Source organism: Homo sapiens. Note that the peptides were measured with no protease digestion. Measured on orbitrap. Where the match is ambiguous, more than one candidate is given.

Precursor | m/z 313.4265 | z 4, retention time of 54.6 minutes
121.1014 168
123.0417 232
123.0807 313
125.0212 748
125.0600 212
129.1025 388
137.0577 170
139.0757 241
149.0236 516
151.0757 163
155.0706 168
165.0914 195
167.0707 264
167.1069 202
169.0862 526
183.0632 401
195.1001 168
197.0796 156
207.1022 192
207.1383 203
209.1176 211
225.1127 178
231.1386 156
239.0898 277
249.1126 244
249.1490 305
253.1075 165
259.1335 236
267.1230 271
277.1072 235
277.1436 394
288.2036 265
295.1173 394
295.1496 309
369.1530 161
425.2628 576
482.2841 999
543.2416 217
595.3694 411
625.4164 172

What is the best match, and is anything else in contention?
(-17.03)-QTKSDILGHLR (99%)

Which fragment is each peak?
288.2036: y2 | 425.2628: y3 | 482.2841: y4 | 543.2416: b5 | 595.3694: y5

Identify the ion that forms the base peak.
The ion y4 accounts for m/z 482.2841: the last 4 residues (GHLR), charge 1+.

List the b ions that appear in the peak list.
b5.